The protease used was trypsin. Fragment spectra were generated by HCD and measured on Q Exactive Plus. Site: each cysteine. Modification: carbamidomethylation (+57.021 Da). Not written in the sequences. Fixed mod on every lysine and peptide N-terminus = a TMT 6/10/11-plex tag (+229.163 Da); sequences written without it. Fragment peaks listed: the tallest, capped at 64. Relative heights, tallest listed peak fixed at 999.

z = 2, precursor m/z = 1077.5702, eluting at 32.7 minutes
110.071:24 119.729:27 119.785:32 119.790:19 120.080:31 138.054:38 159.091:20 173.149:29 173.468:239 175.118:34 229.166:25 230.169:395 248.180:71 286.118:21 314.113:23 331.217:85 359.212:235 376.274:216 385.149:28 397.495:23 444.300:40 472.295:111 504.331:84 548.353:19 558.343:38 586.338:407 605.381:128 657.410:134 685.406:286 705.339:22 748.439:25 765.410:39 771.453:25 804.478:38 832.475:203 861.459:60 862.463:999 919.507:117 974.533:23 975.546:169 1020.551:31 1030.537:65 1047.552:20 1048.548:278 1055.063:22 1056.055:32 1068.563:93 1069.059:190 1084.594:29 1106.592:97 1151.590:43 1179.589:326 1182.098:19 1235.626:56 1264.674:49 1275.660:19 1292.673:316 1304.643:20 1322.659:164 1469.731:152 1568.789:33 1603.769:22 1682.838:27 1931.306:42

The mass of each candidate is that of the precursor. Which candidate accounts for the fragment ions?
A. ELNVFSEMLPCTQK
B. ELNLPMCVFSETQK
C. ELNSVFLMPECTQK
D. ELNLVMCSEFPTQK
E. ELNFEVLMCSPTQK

Best fit: A

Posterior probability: 0.99
Peaks accounted for:
376.274: y1
504.331: y2
605.381: y3
765.410: y4
862.463: y5
975.546: y6
1106.592: y7
1235.626: y8
1322.659: y9
1469.731: y10
1568.789: y11
1682.838: y12
359.212: b1
472.295: b2
586.338: b3
685.406: b4
832.475: b5
919.507: b6
1048.548: b7
1179.589: b8
1292.673: b9
1304.643: y9-H2O
1030.537: b7-H2O
331.217: a1
444.300: a2
558.343: a3
657.410: a4
804.478: a5
1020.551: a7
1151.590: a8
1264.674: a9
1068.563: precursor-H2O++
1069.059: precursor-NH3++
120.080: Imm-F
230.169: whole tag